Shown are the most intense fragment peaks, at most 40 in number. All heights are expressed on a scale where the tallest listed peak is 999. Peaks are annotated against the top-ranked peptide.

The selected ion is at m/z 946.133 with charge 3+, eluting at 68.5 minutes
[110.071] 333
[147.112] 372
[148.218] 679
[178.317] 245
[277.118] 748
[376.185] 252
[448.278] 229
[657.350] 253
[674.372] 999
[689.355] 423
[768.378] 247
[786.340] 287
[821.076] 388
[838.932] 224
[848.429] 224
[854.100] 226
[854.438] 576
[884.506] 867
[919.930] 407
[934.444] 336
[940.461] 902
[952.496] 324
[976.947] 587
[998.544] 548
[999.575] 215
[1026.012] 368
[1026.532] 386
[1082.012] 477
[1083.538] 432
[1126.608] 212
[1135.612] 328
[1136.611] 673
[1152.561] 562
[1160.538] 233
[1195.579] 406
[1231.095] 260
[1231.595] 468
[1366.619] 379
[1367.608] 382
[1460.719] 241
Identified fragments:
| m/z | ion |
|---|---|
| 147.11 | y(1)+ +K |
| 448.28 | y(4)+ +STL |
| 674.37 | y(6)+ +PE |
| 884.51 | y(8)+ +PL |
| 998.54 | y(9)+ +N |
| 1126.61 | y(10)+ +Q |
| 689.36 | y(12)++ +NH |
| 838.93 | y(15)++ +AID |
| 952.50 | y(18)++ +GGI |
| 1026.01 | y(19)++ +F |
| 1083.54 | y(20)++ +D |
| 1195.58 | y(22)++ +SH |
| 1231.10 | y(23)++ +A |
| 821.08 | y(23)+++ |
| 854.10 | y(24)+++ +V |
| 277.12 | b(2)+ +FE |
| 376.19 | b(3)+ +V |
| 786.34 | b(7)+ |
| 1160.54 | b(11)+ |
| 1231.60 | b(12)+ +A |
| 919.93 | b(17)++ |
| 976.95 | b(18)++ +N |
| 1082.01 | b(20)++ +PL |
| 657.35 | y(6)-NH3+ |
| 940.46 | precursor-NH3+++ |
| 110.07 | imm(H) |
| 854.44 | y(24)+++ iso1 |
Possible identities:
- FEVASHDFGGIAIDNHQNPLPESTLK (almost certain, 99%)
Monoisotopic mass: 2835.3828 Da
Order not fixed by the main ion series: F1-E2, S5-H6, G9-I11, I13-D14, N15-H16, P19-L20, P21-E22, S23-L25

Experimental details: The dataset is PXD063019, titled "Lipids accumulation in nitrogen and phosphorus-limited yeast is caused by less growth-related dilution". The study covers Yarrowia lipolytica and Rhodotorula toruloides. Experimental condition: strain: IFO0880; material: cells; method: label-free data-dependent acquisition, Orbitrap Fusion Lumos. Protease: trypsin. MS/MS fragmentation: HCD.